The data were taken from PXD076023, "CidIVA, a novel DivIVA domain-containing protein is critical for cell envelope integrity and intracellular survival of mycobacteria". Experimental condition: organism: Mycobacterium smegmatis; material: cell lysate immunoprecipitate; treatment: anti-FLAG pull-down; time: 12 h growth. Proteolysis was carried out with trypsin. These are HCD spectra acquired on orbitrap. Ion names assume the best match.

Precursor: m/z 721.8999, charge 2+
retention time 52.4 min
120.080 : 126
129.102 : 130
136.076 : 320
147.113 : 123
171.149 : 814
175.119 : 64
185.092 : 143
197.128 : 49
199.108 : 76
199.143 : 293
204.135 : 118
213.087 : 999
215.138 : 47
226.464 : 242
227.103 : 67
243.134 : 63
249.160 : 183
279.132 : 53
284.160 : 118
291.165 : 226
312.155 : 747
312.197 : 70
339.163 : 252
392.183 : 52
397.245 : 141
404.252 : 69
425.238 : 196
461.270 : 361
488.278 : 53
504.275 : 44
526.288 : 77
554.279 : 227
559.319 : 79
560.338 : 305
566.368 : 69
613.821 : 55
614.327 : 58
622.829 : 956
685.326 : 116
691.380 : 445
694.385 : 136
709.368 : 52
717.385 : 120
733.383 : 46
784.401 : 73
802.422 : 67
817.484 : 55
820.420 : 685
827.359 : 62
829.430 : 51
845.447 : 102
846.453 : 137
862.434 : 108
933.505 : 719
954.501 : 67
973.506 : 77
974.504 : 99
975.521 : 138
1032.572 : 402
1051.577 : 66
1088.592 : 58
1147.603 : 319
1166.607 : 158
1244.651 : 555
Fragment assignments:
129.102  y1-H2O+
147.113  y1+
171.149  a2+
185.092  PD-CO internal
197.128  VP internal
199.143  b2+
204.135  y2+
213.087  PD internal
215.138  LE-CO internal
243.134  LE internal
291.165  y3+
312.155  VPD internal
404.252  y4+
425.238  PDVL internal
461.270  y5+
554.279  PDVLE internal
560.338  y6+
613.821  y12-H2O++
614.327  y12-H2O++ isotope
622.829  y12++
691.380  y7+
820.420  y8+
933.505  y9+
1032.572  y10+
1147.603  y11+
1244.651  y12+
Proposed sequence: VVPDVLEMVGLSGK
Confidence: 99%
Formula: C64H111N15O20S
Theoretical neutral mass: 1441.7851 Da
Precursor mass error: +0.1 ppm
Bond coverage: 12 of 13
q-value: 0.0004
Order not fixed by the main ion series: none